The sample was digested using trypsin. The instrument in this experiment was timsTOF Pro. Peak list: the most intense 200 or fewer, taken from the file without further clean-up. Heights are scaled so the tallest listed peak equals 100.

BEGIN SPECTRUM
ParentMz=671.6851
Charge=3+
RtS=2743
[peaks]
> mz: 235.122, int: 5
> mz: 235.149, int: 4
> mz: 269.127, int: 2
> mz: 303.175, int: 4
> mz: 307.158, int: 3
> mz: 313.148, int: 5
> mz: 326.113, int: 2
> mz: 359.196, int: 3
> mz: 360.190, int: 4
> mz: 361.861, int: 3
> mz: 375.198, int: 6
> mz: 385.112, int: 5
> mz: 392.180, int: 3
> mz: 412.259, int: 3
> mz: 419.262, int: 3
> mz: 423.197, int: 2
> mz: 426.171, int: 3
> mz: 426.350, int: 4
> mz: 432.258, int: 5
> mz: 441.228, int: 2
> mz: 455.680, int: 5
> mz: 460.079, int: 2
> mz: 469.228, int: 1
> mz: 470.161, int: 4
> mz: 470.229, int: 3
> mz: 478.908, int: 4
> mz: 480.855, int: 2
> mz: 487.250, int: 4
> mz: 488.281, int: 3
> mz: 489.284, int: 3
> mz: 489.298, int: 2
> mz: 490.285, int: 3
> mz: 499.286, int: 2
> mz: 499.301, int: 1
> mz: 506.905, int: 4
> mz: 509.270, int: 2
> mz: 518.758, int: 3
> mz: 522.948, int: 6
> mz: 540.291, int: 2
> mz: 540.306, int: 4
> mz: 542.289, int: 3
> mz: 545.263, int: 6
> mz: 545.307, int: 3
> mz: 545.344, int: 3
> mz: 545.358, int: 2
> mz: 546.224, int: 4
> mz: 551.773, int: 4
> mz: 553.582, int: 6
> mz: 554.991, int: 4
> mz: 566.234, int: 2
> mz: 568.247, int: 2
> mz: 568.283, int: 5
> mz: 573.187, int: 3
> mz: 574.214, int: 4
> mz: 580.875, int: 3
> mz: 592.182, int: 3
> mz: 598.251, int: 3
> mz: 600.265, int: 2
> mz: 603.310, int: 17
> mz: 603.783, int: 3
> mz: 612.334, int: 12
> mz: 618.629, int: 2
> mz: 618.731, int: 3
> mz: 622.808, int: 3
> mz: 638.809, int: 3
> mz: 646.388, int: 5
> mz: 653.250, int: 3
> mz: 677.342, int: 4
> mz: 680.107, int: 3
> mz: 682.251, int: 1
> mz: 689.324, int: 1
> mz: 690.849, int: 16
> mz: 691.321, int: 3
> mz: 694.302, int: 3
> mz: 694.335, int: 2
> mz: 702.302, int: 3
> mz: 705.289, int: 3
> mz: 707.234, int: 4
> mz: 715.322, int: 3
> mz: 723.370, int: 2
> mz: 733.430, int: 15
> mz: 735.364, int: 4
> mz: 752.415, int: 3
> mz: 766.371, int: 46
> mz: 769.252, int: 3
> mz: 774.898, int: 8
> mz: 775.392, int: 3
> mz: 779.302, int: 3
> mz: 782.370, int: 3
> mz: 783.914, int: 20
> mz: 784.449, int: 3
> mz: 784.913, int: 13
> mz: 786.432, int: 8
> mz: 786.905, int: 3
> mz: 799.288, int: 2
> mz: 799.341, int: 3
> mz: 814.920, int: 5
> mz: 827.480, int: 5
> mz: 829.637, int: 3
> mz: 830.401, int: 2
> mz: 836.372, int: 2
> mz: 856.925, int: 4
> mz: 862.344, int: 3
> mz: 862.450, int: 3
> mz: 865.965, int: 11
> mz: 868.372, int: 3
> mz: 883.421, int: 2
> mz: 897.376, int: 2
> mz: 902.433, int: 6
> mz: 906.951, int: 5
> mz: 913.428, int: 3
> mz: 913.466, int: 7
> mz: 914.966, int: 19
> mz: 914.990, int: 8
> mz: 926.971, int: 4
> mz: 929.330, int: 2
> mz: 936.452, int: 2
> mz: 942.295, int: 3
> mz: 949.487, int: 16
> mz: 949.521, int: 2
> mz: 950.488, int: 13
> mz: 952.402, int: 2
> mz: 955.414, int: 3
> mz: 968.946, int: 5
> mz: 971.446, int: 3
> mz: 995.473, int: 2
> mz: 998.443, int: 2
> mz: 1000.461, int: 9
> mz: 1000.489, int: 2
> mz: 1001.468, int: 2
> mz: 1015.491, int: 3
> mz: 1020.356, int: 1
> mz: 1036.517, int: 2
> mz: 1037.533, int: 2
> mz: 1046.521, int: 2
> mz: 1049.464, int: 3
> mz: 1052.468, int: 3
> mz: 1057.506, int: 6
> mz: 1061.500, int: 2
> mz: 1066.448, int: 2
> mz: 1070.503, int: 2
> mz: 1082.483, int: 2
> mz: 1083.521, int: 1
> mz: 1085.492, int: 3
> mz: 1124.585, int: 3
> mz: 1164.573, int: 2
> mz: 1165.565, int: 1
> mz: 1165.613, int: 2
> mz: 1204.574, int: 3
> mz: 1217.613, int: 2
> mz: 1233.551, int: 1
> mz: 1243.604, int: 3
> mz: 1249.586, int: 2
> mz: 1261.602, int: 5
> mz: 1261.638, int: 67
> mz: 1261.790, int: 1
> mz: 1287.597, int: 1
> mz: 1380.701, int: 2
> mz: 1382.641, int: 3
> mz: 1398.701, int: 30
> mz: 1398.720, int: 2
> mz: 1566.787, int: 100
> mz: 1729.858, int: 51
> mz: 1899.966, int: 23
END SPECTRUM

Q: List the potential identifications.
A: {"LAVYPAHPQSSESTLASVR": "99%"}

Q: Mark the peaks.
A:
  1566.79 y15
  1261.64 y12
  1729.86 y16
  1398.70 y13
  1899.97 y18
  783.91 y15++
  914.97 y17++
  949.49 y9
  690.85 y13-H2O++
  733.43 y7
  950.49 y9 13C
  774.90 y15-H2O++
  432.26 y4
  313.15 internal PQS
  646.39 y6
  360.19 internal VYP
  856.93 y16-NH3++
  735.36 y14++
  545.34 y5
  862.45 y8
  518.76 y10++
  622.81 y12-NH3++
  752.42 b7
  1036.52 y10
  1380.70 y13-H2O
  1164.57 y11

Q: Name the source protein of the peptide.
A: Apolipoprotein A-IV-like (LOC123729203, A0ABM3DKQ8, Salmo salar), residues 101 to 119 (other genes whose proteins hold it: 1).